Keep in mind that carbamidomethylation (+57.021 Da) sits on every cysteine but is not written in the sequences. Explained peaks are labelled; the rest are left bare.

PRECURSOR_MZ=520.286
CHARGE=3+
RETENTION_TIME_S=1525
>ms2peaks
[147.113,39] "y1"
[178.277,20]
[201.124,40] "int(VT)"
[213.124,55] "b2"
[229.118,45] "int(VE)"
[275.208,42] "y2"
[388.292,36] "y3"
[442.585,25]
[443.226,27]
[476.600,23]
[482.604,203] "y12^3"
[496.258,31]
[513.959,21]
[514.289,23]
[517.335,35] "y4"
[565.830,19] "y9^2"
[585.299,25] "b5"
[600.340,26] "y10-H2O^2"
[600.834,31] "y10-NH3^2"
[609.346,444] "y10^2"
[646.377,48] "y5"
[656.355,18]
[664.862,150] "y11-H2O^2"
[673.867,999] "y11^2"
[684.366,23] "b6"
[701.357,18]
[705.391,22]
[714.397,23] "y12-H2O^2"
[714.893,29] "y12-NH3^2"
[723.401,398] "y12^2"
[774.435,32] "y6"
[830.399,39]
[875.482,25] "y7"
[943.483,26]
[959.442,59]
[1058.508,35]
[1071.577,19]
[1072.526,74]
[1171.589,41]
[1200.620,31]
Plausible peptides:
  [Acetyl]-AVESRVTQEEIKK, confident
Modifications: acetylation on the N-terminus
Elemental formula: C66H115N19O24
Matched intensity: 83%
Bond coverage: 12 of 12
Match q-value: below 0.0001
Order not shown by the fragments: none

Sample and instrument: The study's record names Homo sapiens and Mus musculus. Sample details: genotype: JMJD5 wild type. enzyme=trypsin. MS2 spectra: HCD, acquired on Orbitrap Fusion Lumos.